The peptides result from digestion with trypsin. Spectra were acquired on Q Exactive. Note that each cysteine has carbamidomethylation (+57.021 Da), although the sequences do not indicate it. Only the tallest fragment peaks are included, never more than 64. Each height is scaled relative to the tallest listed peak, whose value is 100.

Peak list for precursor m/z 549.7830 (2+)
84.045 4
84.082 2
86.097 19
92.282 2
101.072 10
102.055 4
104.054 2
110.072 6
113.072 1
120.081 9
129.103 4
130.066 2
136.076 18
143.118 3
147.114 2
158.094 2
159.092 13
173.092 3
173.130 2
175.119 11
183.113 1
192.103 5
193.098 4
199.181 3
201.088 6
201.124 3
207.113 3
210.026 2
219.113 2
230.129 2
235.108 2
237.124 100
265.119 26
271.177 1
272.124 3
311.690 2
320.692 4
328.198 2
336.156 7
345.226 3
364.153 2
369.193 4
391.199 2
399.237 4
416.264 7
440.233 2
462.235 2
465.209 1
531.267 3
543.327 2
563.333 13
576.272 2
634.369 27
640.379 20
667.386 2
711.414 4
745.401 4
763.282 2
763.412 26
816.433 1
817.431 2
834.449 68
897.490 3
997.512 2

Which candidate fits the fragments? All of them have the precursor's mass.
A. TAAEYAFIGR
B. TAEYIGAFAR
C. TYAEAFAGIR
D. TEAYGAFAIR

Best fit: C
How many b and y ions match? 5 for A, 4 for B, 10 for C and 3 for D.

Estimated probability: 99%
Annotation: 237.124: a2; 834.449: y8; 634.369: y6; 265.119: b2; 763.412: y7; 86.097: imm L/I; 136.076: imm Y; 563.333: y5; 175.119: y1; 120.081: imm F; 416.264: y4; 336.156: b3; 201.088: int(AE); 84.045: imm E-H2O; 102.055: imm E; 745.401: y7-H2O; 399.237: y4-NH3; 345.226: y3; 272.124: int(AEA); 173.092: int(AE-CO); 207.113: int(YA-CO); 219.113: int(AF); 235.108: int(YA); 997.512: y9; 328.198: y3-NH3; 364.153: int(YAE); 158.094: y1-NH3; 816.433: y8-H2O; 271.177: y2-NH3